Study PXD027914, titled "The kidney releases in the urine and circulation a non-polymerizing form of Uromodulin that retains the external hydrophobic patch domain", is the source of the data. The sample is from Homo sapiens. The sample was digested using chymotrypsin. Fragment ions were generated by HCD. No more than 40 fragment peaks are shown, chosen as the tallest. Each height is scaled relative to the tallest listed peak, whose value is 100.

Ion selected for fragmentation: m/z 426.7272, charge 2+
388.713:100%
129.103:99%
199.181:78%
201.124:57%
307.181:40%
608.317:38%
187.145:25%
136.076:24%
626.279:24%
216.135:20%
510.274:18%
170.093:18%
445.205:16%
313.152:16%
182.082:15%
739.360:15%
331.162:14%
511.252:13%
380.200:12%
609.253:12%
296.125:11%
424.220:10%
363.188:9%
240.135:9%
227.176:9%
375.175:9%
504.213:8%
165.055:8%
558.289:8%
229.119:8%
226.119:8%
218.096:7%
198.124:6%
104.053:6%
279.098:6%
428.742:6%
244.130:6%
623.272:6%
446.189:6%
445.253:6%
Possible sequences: {"IIDSKNY": 0.99}
Mods: none
Precursor mass error: +1.1 ppm
Bonds covered: 6 of 6
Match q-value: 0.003
From protein: Sushi domain-containing protein 2 (SUSD2, Q9UGT4)
Protein positions: 251-257
Organism: Homo sapiens
Neutral mass: 851.440 Da
Termini: one end was not made by the enzyme
Residues the ladder does not order: none
Peaks accounted for:
immonium Y	136.08
y1	182.08
a2	199.18
b2	227.18
y2-NH3	279.10
y2	296.13
internal-DSK-H2O	313.15
internal-DSK	331.16
y3	424.22
internal-DSKN	445.21
y4	511.25
y5-NH3	609.25
y5	626.28
y6	739.36